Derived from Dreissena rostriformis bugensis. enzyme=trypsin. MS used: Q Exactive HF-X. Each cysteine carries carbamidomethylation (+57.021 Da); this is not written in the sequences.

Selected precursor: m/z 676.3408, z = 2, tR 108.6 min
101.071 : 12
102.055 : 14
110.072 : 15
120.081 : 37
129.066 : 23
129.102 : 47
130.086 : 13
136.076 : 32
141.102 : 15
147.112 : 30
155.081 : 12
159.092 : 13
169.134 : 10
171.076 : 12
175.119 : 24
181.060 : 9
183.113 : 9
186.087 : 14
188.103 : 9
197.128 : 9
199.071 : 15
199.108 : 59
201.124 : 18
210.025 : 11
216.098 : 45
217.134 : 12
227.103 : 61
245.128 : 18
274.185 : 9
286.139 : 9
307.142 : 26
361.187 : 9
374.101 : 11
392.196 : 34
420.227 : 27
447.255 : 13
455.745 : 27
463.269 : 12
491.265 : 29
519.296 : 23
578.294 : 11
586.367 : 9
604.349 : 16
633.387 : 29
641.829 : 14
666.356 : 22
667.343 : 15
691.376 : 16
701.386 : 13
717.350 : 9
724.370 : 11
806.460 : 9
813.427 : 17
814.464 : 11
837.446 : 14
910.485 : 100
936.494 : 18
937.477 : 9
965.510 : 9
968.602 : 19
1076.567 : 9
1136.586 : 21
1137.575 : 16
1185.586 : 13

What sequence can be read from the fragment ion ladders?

Precursor at m/z 676.3408 and 2+, hence neutral mass 1350.667 Da.

Reading from the C-terminal end, the y series starts at water plus a proton (19.018):
y1 147.112: +128.094 = K
y2 307.142: +160.030 = C(+57.02)
y3 420.227: +113.085 = L/I
y4 519.296: +99.069 = V
y5 666.356: +147.060 = F
y6 813.427: +147.071 = F
y7 910.485: +97.058 = P
y9 1136.586: +226.101 = a gap, perhaps E + P
From the final y ion to the whole peptide (MH+): 215.09 = a gap, perhaps N + T, or Q + S

Sequence with mass gaps: [215.09][226.101]PFFVLCK. Leu and Ile weigh the same, so both are written L.

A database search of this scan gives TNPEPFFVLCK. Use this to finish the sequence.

TN accounts for the 215.09 gap (calc. 215.091).
PE accounts for the 226.101 gap (calc. 226.095).
Its calculated mass is 1350.664 Da, and the precursor gives 1350.667.

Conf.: 99%
Peak assignments: y7 910.485; y1-H2O 129.102; b2 216.098; imm F 120.081; PFF internal 392.196; y1 147.112; PFFV internal 491.265; y7++ 455.745; y3 420.227; y2 307.142; y4 519.296; y5 666.356; y9 1136.586; y6 813.427; PFFVL internal 604.349; b2-NH3 199.071; precursor-H2O++ 667.343; imm E 102.055; y1-NH3 130.086; a2 188.103